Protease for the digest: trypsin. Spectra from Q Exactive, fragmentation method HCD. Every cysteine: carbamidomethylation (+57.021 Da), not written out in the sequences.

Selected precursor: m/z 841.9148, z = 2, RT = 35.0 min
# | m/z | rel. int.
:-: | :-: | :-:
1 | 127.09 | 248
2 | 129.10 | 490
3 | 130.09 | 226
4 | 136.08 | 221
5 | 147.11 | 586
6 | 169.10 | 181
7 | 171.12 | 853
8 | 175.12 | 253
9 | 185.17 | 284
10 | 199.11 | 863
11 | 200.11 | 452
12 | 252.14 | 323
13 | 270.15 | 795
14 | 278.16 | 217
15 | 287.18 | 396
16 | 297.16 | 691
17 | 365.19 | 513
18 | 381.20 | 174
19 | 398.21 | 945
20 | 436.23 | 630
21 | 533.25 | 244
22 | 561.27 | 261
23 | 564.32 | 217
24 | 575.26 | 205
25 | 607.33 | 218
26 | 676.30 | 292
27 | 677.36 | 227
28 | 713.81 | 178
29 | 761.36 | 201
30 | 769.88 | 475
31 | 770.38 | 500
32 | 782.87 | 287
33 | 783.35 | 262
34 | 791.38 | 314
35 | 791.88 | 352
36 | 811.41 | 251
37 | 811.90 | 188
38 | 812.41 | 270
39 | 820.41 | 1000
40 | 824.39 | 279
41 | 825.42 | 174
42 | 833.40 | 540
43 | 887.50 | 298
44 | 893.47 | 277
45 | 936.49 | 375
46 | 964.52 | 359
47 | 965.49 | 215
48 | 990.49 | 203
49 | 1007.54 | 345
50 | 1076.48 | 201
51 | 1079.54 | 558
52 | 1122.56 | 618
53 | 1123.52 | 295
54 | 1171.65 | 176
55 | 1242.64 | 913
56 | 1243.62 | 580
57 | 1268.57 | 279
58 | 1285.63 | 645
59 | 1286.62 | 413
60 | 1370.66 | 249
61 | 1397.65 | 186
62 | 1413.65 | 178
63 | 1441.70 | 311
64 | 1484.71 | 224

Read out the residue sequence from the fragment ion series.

Given a precursor m/z of 841.9148 and a charge of 2+, the neutral mass equals 1681.815 Da.

y ions: C-terminus first, starting mass water plus a proton (19.018):
y1 147.11: +128.09 = K
y2 278.16: +131.05 = M
y3 365.19: +87.03 = S
y4 436.23: +71.04 = A
y5 607.33: +171.10 = K(+43.01)
y(n) 936.49: +329.16 = a gap of unknown composition
y(n) 1007.54: +71.05 = A
y(n) 1122.56: +115.02 = D
y(n) 1285.63: +163.07 = Y
y(n) 1484.71: +199.08 = a gap (could be A + Q, in either order)
From the final y ion to the whole peptide (MH+): 198.11 = a gap (could be P + T, in either order)

From a start of one proton (1.007), the b ions read from the N-terminal end:
b2 199.11: +198.10 = a gap (could be P + T, in either order)
b3 270.15: +71.04 = A
b4 398.21: +128.06 = Q
b5 561.27: +163.06 = Y
b6 676.30: +115.03 = D
b(n) 1076.48: +400.18 = a gap of unknown composition

These steps get as far as <198.10>AQYDA<329.16>K[+43.0058]ASMK, leaving the gaps open.

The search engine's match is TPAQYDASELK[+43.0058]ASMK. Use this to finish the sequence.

TP accounts for the 198.10 gap (calc. 198.100).
SEL accounts for the 329.16 gap (calc. 329.159).
Whole peptide: calculated 1681.798 Da, measured 1681.815.

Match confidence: fairly high, 90%
Ions assigned: 398.21: b4, 199.11: b2, 171.12: a2, 270.15: b3, 297.16: int PAQ, 1285.63: y11, 436.23: y4, 1122.56: y10, 147.11: y1, 833.40: precursor-NH3++, 365.19: y3, 129.10: y1-H2O, 200.11: int AQ, 936.49: y8, 791.88: y14++ isotope, 1007.54: y9, 252.14: b3-H2O, 791.38: y14++, 676.30: b6, 782.87: y14-NH3++, 1268.57: y11-NH3, 561.27: b5, 130.09: y1-NH3, 1484.71: y13, 136.08: imm. Y, 607.33: y5, 278.16: y2, 990.49: y9-NH3, 1076.48: b10, 169.10: int PA, 1413.65: y12